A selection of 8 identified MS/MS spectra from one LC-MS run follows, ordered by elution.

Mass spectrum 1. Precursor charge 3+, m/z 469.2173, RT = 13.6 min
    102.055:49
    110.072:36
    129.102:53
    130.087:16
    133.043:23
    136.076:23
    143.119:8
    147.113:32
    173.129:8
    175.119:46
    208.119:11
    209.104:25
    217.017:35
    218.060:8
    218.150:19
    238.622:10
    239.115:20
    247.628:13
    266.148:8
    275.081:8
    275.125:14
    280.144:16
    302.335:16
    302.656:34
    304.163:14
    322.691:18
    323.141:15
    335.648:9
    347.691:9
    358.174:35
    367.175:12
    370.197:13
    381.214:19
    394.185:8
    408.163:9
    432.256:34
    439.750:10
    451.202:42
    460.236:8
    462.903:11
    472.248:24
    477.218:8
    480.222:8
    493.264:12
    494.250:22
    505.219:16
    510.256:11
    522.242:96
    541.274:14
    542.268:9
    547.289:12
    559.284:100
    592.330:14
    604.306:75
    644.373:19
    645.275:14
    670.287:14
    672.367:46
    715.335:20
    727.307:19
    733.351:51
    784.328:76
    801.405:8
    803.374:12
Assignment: AHANGAVGGC(cam)EYAK selected as M+1
Confidence in the match: 99%
Alternative assignments: none
Explained intensity: 42% | Residues the ladder does not order: A1-H2
Labelled peaks: {"b6": 522.242, "y7": 784.328, "y1-18": 129.102, "Imm-E": 102.055, "b5": 451.202, "Imm-H": 110.072, "y1": 147.113, "b2": 209.104, "Imm-Y": 136.076, "Imm-C(cam)": 133.043, "a6": 494.250, "y3": 381.214, "y6": 727.307, "y2": 218.150, "y1-17": 130.087, "b3": 280.144, "b6-17": 505.219, "y5": 670.287, "y4": 510.256, "y5^2+": 335.648, "internal GGC(cam)": 275.081, "b4": 394.185}

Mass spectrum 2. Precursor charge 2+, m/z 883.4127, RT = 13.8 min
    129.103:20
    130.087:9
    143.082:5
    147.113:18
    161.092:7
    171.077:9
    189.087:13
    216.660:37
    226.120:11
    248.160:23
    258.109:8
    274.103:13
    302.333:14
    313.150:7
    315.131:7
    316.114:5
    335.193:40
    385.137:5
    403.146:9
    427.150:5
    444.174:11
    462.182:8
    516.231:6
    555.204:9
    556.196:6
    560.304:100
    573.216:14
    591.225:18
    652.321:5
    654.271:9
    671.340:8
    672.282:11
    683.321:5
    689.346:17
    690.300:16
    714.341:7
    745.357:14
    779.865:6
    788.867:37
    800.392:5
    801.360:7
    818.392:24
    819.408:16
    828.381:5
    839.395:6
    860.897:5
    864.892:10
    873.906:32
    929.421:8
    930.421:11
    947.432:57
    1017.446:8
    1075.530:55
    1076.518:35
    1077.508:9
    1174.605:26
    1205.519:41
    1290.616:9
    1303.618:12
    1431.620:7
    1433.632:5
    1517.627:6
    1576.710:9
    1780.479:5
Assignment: STSGEEVKEEEPQSTK selected as M+1
Confidence in the match: 99%
Alternative assignments: none
Explained intensity: 75% | Residues the ladder does not order: G4-E5, P12-Q13
Labelled peaks: {"y5": 560.304, "b9": 947.432, "y9": 1075.530, "b11": 1205.519, "y3": 335.193, "y14^2+": 788.867, "precursor-18^2+": 873.906, "y10": 1174.605, "b8": 818.392, "y2": 248.160, "y1-18": 129.103, "y1": 147.113, "b6": 591.225, "y6": 689.346, "b7": 690.300, "b6-18": 573.216, "y13^2+": 745.357, "internal SGE": 274.103, "b2": 189.087, "internal PQ": 226.120, "b9-18 iso1": 930.421, "b7-18": 672.282, "b5-18": 444.174, "y1-17": 130.087, "internal SGEE": 403.146, "b2-18": 171.077, "b3-18": 258.109, "b5": 462.182, "b9-18": 929.421, "y6-18": 671.340, "b4-18": 315.131, "internal PQS": 313.150, "b8-17": 801.360, "a2": 161.092, "internal KEEE": 516.231, "y15^2+": 839.395, "y14-18^2+": 779.865, "internal GEE": 316.114, "y11^2+": 652.321}

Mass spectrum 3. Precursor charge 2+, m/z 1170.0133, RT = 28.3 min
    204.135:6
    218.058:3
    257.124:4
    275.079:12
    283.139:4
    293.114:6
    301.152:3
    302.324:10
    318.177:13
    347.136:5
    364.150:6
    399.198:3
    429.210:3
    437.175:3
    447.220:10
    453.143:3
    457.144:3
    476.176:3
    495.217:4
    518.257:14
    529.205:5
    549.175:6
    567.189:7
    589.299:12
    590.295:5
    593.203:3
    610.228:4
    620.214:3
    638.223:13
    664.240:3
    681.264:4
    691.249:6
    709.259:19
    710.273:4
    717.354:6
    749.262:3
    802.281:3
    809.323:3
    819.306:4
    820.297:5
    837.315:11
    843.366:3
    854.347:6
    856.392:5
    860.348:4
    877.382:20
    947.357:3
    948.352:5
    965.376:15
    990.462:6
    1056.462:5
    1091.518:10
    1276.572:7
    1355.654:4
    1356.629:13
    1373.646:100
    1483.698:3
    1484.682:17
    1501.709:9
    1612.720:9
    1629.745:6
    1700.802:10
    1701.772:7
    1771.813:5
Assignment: GGC(cam)YEAAQQPGQTIC(cam)QAAENGK selected as M+1
Confidence in the match: 99%
Alternative assignments: none
Explained intensity: 85% | Residues the ladder does not order: G1-C3, Y4-E5, G11-Q12, G21-K22
Labelled peaks: {"y13": 1373.646, "y8": 877.382, "b7": 709.259, "y14-17": 1484.682, "b9": 965.376, "y5": 518.257, "y3": 318.177, "b6": 638.223, "y13-17": 1356.629, "y6": 589.299, "b3": 275.079, "b8": 837.315, "y16": 1700.802, "y4": 447.220, "y10": 1091.518, "y15-17": 1612.720, "y14": 1501.709, "y12": 1276.572, "b5": 567.189, "y9": 990.462, "y7": 717.354, "y2": 204.135, "internal YE": 293.114, "b7-18": 691.249, "b5-18": 549.175, "internal YEA": 364.150, "y15": 1629.745, "y17": 1771.813, "b9-17": 948.352, "b8-17": 820.297, "b8-18": 819.306, "y8-17": 860.348, "internal QQ": 257.124, "a6": 610.228, "internal QPG": 283.139, "a7": 681.264, "y13-18": 1355.654, "internal AAQQ": 399.198, "b6-18": 620.214, "b9-18": 947.357, "y14-18": 1483.698, "internal GC(cam)": 218.058, "y4-18": 429.210, "a8": 809.323, "y3-17": 301.152, "internal C(cam)YE": 453.143}

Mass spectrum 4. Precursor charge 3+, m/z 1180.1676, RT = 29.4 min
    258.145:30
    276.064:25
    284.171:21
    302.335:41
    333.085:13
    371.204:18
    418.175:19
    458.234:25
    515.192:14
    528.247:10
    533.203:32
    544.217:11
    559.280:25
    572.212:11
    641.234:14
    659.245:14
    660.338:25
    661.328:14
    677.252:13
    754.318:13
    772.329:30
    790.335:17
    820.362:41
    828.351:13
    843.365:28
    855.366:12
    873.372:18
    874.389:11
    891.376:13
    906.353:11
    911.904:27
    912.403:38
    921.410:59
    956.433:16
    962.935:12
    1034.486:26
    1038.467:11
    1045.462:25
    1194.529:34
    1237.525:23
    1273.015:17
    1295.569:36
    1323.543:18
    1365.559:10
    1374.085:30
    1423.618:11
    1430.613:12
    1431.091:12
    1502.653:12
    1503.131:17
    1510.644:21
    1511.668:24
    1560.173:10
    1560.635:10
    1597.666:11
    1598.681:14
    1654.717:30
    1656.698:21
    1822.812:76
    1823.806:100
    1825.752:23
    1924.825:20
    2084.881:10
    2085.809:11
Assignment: TGVC(cam)DGSLTTAGC(cam)ATC(cam)TPAGSSQ(deam)TC(cam)LTC(cam)TTSSHK selected as M+2
Confidence in the match: 90%
Alternative assignments: none
Explained intensity: 68% | Residues the ladder does not order: T1-V3, G6-S7, G12-T15, P18-A19, S22-Q23, H33-K34
Labelled peaks: {"y17": 1823.806, "y8": 921.410, "y7": 820.362, "y17^2+": 912.403, "y11": 1295.569, "y10": 1194.529, "b5": 533.203, "b8-18": 772.329, "y26^2+": 1374.085, "b3": 258.145, "y9": 1034.486, "internal C(cam)D": 276.064, "y4": 458.234, "y5": 559.280, "y6": 660.338, "b11-18": 1045.462, "y13": 1511.668, "y23^2+": 1237.525, "y2": 284.171, "y18": 1924.825, "b4": 418.175, "b9-18": 873.372, "y3": 371.204, "y25^2+": 1323.543, "y24^2+": 1273.015, "b8": 790.335, "b5-18": 515.192, "b7-18": 659.245, "y14": 1598.681, "b9": 891.376, "y15^2+": 828.351, "internal C(cam)DG": 333.085, "b7": 677.252, "y18^2+": 962.935, "y16-17^2+": 855.366, "y27^2+": 1430.613, "y29^2+": 1502.653, "b6-18": 572.212, "y30^2+": 1560.173, "y19": 2084.881, "y26-17^2+": 1365.559}

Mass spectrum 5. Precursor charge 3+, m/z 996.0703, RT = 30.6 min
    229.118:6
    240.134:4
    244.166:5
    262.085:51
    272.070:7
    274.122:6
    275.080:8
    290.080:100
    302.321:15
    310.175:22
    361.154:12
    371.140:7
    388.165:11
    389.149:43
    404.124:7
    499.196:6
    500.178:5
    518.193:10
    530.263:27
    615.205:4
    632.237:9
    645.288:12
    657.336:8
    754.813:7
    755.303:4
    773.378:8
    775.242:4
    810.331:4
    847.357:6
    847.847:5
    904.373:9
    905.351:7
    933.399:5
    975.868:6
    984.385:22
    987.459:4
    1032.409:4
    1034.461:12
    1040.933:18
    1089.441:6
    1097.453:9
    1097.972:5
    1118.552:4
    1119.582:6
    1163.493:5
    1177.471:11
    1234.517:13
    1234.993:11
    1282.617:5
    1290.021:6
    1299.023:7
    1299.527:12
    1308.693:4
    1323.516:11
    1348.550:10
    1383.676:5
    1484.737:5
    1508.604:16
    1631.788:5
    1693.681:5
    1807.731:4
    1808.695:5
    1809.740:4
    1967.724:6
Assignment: C(cam)EVENC(cam)LLC(cam)NGQGQC(cam)ETC(cam)KDGYYK selected as M+1
Confidence in the match: 99%
Alternative assignments: none
Explained intensity: 82% | Residues the ladder does not order: C1-E2, G11-Q12, G13-Q14, G21-Y22, Y23-K24
Labelled peaks: {"b2": 290.080, "a2": 262.085, "b3": 389.149, "y4": 530.263, "y16^2+": 984.385, "y2": 310.175, "y17^2+": 1040.933, "y12": 1508.604, "y20^2+": 1234.517, "y21^2+ iso1": 1299.527, "y5": 645.288, "a3": 361.154, "y8": 1034.461, "y10": 1323.516, "internal NC(cam)L": 388.165, "y19^2+": 1177.471, "b4": 518.193, "y22^2+": 1348.550, "y15^2+": 904.373, "b5": 632.237, "y18^2+": 1097.453, "internal NC(cam)": 275.080, "y6": 773.378, "b7": 905.351, "internal ENC(cam)": 404.124, "y12^2+": 754.813, "y21^2+": 1299.023, "b2-18": 272.070, "b3-18": 371.140, "y21-18^2+": 1290.021, "y16-17^2+": 975.868, "y14^2+": 847.357, "internal EV": 229.118, "internal C(cam)L": 274.122, "y14": 1693.681, "b4-18": 500.178, "y9": 1163.493, "y7": 933.399, "b6-17": 775.242, "b5-17": 615.205, "y17-17^2+": 1032.409, "y15": 1807.731, "y13-17^2+": 810.331}

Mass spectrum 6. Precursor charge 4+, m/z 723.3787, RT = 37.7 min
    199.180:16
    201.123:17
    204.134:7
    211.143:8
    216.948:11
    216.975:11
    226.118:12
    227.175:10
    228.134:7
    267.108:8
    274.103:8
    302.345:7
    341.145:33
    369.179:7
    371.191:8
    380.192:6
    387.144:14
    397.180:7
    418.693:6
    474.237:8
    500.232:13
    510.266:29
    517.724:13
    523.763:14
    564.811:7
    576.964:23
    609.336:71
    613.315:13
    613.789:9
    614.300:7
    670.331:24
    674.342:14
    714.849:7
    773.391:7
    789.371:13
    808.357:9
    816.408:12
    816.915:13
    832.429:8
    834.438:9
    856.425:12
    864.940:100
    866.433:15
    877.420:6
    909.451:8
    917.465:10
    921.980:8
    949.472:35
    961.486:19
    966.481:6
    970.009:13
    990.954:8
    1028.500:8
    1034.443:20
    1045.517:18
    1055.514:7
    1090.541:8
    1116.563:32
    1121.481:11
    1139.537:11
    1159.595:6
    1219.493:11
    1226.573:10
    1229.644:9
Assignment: TASHIVPQDPLPSSDLIAQKDQEIER selected as M+3
Confidence in the match: 99%
Alternative assignments: none
Explained intensity: 65% | Residues the ladder does not order: T1-H4, P7-Q8, S13-D15, Q22-R26
Labelled peaks: {"y15^2+": 864.940, "b6": 609.336, "b9": 949.472, "internal PQD": 341.145, "y9": 1116.563, "b5": 510.266, "y15^3+": 576.964, "y17-17^2+": 961.486, "y8": 1045.517, "internal LI-28": 199.180, "y5": 674.342, "b10^2+": 523.763, "y17^2+": 970.009, "y14^2+ iso1": 816.915, "internal PSSDLI": 613.315, "internal QEIE": 500.232, "y6": 789.371, "internal PQ": 226.118, "y15-17^2+": 856.425, "y14^2+": 816.408, "y7": 917.465, "internal LI": 227.175, "b8": 834.438, "y10": 1229.644, "b18^2+": 921.980, "internal PL": 211.143, "internal QEI": 371.191, "b10-18": 1028.500, "b4": 397.180, "b15^2+": 773.391, "b11": 1159.595}

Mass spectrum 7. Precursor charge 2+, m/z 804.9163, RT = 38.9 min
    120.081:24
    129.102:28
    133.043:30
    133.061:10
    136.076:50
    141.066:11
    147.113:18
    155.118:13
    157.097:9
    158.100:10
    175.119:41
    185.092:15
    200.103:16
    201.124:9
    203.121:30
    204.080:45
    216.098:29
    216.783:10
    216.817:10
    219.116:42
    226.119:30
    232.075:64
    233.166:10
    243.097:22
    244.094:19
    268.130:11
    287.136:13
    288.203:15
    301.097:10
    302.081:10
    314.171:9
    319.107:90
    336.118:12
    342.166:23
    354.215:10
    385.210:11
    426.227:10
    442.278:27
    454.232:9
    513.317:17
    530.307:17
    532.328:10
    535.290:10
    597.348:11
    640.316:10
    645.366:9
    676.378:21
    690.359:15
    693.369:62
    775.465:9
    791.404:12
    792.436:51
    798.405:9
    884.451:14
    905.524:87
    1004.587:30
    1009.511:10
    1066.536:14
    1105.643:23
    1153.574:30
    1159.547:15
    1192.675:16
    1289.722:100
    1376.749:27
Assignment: C(cam)ASPSTVLVYNLQR selected as M+1
Confidence in the match: 99%
Alternative assignments: none
Explained intensity: 54% | Residues the ladder does not order: C1-A2, N11-Q13
Labelled peaks: {"y11": 1289.722, "b3": 319.107, "y7": 905.524, "b2": 232.075, "y5": 693.369, "y6": 792.436, "Imm-Y": 136.076, "a2": 204.080, "y1": 175.119, "a1": 133.043, "y8": 1004.587, "y12": 1376.749, "y9": 1105.643, "y4": 530.307, "y10": 1192.675, "internal SP": 185.092, "internal PSTV": 385.210, "b3-18": 301.097, "internal SP-28": 157.097, "internal TV": 201.124, "y11^2+": 645.366}

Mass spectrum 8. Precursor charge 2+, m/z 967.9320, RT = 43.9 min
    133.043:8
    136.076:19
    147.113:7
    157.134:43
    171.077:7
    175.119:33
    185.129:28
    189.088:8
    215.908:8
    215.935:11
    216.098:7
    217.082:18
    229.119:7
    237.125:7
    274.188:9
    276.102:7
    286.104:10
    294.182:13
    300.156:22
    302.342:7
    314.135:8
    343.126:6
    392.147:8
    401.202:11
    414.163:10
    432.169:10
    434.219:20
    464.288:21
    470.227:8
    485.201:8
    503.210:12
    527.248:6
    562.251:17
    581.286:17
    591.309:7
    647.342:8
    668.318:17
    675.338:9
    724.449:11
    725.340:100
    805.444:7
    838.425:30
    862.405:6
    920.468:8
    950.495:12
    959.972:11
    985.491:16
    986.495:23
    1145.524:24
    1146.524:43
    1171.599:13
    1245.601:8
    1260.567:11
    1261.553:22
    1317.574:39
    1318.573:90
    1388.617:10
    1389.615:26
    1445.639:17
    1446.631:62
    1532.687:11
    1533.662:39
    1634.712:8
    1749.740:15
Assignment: AIDTSGAGDC(cam)FIGSFC(cam)VR selected as M+2
Confidence in the match: 99%
Alternative assignments: none
Explained intensity: 66% | Residues the ladder does not order: A1-I2, G8-D9
Labelled peaks: {"y6": 725.340, "y11 iso1": 1318.573, "y13 iso1": 1446.631, "a2": 157.134, "y9 iso1": 1146.524, "y11": 1317.574, "y1": 175.119, "y7": 838.425, "b2": 185.129, "y12 iso1": 1389.615, "y9": 1145.524, "y8 iso1": 986.495, "b3": 300.156, "y3": 434.219, "internal DT": 217.082, "y5": 668.318, "y13": 1445.639, "y4": 581.286, "y8": 985.491, "b4": 401.202, "y12": 1388.617, "y2": 274.188, "Imm-C(cam)": 133.043, "internal TS": 189.088, "b5-18": 470.227, "internal SGA": 216.098, "internal TS-18": 171.077, "internal ID": 229.119, "b6-18": 527.248}

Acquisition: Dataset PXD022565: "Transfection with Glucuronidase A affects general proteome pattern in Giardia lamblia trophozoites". Organism of origin: Giardia duodenalis assemblage B. The sample: strain: WBC6; material: trophozoites; genotype: wild type (untransfected); medium: modified TYI-S-33. Cleaved with trypsin. Instrument used: Q Exactive HF. Fragmentation used: HCD.